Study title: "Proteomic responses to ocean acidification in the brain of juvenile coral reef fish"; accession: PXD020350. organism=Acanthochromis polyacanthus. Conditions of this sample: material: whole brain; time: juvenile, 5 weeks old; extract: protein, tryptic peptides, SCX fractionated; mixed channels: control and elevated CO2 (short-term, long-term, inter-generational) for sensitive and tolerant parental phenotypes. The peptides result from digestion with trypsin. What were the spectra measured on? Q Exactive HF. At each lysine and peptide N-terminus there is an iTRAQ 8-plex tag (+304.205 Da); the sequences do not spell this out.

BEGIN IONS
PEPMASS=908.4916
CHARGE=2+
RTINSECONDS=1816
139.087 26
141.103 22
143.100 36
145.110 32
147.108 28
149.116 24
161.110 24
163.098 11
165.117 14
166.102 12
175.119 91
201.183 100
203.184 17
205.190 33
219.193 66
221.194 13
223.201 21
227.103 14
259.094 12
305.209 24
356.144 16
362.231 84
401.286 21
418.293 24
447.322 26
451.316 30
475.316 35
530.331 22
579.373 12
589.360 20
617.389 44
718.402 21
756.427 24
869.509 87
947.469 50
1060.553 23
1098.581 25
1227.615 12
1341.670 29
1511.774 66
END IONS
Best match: GINEGGDLPEELLR, probability 99%
Molecular formula: C71[13C]7H130N21[15N]O27 | Theoretical neutral mass: 1814.9681 Da | Explained intensity: 49% | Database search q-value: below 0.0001 | Observed mass: 1814.969 Da
Peak annotations: y1 at 175.119; int. PE at 227.103; int. EE at 259.094; cleaved tag at 305.209; int. PEE at 356.144; b1 at 362.231; y3 at 401.286; a2 at 447.322; b2 at 475.316; y4 at 530.331; b3 at 589.360; b4 at 718.402; y6 at 756.427; y7 at 869.509; b7 at 947.469; b8 at 1060.553; y10 at 1098.581; y11 at 1227.615; y12 at 1341.670